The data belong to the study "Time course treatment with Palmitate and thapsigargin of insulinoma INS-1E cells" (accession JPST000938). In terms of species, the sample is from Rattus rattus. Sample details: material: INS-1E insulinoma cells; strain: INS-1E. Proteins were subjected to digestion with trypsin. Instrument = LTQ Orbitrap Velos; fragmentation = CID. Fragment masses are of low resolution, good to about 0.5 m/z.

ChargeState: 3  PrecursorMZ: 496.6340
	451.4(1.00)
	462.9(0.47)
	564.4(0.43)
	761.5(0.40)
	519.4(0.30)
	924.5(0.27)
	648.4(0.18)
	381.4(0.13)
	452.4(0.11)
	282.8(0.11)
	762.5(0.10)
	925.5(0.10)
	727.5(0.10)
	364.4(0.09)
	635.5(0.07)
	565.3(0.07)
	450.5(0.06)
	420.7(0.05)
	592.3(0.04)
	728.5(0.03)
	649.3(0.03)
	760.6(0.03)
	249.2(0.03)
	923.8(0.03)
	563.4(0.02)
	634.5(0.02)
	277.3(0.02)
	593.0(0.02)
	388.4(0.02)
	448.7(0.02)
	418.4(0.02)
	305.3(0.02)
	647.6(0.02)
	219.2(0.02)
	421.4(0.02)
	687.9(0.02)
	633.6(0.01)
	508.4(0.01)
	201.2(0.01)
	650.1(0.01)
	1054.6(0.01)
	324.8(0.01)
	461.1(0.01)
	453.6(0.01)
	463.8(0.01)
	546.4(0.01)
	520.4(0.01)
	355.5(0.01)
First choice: [+304.2054]-DVELYLK[+304.2054] [99%]
Mods: an iTRAQ 8-plex tag on the N-terminus and an iTRAQ 8-plex tag on K7
Formula: C55[13C]14H114N14[15N]2O19
Theoretical neutral mass: 1486.8857 Da
Error: -3.7 ppm
Matched intensity: 86%
Backbone bonds with an ion: 4 of 6
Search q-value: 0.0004
Order not shown by the fragments: D1-E3
Assignments: y(1) (451.4), b(5)^2 (462.9), y(2) (564.4), b(4) (761.5), b(2) or b(6)^2 (519.4), b(5) (924.5), b(3) (648.4), b(4)^2 (381.4), y(1)+i (452.4), y(2)^2 (282.8), b(4)+i (762.5), b(5)+i (925.5), y(3) (727.5), y(3)^2 (364.4), y(2)+i (565.3), y(4)^2 (420.7), y(3)+i (728.5), b(3)+i (649.3)